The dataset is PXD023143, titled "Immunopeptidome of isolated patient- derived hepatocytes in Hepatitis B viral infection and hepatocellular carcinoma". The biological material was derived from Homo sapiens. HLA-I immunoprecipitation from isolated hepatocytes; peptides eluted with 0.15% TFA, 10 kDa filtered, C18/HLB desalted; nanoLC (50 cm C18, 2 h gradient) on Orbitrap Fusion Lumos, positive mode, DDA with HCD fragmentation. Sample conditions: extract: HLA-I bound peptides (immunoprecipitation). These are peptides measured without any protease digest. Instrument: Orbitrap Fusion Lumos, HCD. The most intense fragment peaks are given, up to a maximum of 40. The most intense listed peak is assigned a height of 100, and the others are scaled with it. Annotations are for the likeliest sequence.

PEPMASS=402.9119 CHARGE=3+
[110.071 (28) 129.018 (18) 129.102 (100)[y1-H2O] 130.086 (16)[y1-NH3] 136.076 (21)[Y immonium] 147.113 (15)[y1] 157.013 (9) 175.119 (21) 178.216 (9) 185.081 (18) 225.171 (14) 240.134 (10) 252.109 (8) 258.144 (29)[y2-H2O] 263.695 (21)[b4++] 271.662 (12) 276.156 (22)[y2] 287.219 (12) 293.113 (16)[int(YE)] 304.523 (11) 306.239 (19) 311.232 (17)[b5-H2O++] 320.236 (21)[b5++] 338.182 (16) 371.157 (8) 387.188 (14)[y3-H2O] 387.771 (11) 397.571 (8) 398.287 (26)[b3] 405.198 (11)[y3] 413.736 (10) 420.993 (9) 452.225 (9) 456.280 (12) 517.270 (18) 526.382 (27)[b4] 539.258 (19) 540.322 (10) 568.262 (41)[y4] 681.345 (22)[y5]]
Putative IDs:
- RIKKIYEEK - 0.99
Mods: none
Chemical formula: C55H95N15O15
Error: +0.5 ppm
Bonds covered: 6 of 8
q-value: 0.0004
Source protein: Vigilin (HDLBP, Q00341)
Residues: 283-291
Protein's organism: Homo sapiens